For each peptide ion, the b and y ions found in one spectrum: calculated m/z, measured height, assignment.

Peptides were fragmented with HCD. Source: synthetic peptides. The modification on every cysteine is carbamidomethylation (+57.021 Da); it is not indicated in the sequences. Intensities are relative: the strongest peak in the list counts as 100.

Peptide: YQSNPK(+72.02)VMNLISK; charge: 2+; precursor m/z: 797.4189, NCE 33
<peaks>
1302.709 : 40 y11
1101.634 : 79 y9
1004.581 : 20 y8
804.465 : 23 y7
705.396 : 48 y6
574.356 : 15 y5
551.320 : 53 y9^2
460.313 : 16 y4
379.161 : 27 b3
347.229 : 38 y3
292.129 : 100 b2
234.145 : 44 y2
147.113 : 94 y1
</peaks>

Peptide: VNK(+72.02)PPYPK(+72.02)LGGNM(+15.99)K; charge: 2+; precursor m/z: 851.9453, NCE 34
<peaks>
1289.656 : 95 y11
1192.603 : 38 y10
1095.550 : 8 y9
932.487 : 63 y8
835.434 : 9 y7
645.332 : 71 y11^2
635.318 : 7 y6
522.234 : 14 y5
466.747 : 11 y8^2
414.235 : 100 b3
408.191 : 4 y3
294.148 : 4 y2
214.119 : 20 b2
147.113 : 11 y1
</peaks>

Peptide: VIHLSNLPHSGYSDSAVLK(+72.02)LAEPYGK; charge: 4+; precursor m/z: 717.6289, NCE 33
<peaks>
1890.971 : 1 b18
1777.887 : 1 b17
1678.818 : 3 b16
1520.749 : 1 b14
1318.690 : 1 b12
1189.683 : 2 y10
1098.605 : 2 b10
1090.614 : 21 y9
1046.047 : 5 b19^2
1011.573 : 5 b9
977.530 : 33 y8
945.989 : 19 b18^2
889.447 : 63 b17^2
839.913 : 67 b16^2
804.394 : 28 b15^2
777.414 : 55 y7
773.394 : 1 y21^3
760.878 : 19 b14^2
703.365 : 4 b13^2
665.334 : 17 y18^3
664.330 : 60 y6
659.849 : 7 b12^2
630.995 : 1 b18^3
593.300 : 20 b17^3
593.293 : 20 y5
578.317 : 2 b11^2
550.335 : 5 b5
549.806 : 1 b10^2
545.811 : 5 y9^2
506.290 : 2 b9^2
489.269 : 5 y8^2
464.250 : 100 y4
463.303 : 13 b4
389.211 : 2 y7^2
367.198 : 12 y3
350.219 : 35 b3
213.160 : 4 b2
204.134 : 24 y2
147.113 : 7 y1
</peaks>

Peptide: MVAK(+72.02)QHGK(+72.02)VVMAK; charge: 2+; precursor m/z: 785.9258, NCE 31
<peaks>
1439.804 : 1 y12
1424.739 : 8 b12
1353.702 : 8 b11
1340.735 : 25 y11
1269.698 : 23 y10
1222.661 : 38 b10
1123.593 : 54 b9
1069.582 : 26 y9
1024.524 : 31 b8
941.524 : 68 y8
824.408 : 6 b7
804.465 : 49 y7
767.387 : 42 b6
747.443 : 6 y6
720.406 : 25 y12^2
677.354 : 12 b11^2
670.871 : 70 y11^2
635.353 : 14 y10^2
630.328 : 13 b5
562.300 : 43 b9^2
547.327 : 7 y5
535.295 : 8 y9^2
512.766 : 57 b8^2
502.269 : 2 b4
471.265 : 6 y8^2
448.259 : 65 y4
349.190 : 61 y3
302.153 : 20 b3
231.116 : 71 b2
218.150 : 100 y2
147.113 : 59 y1
</peaks>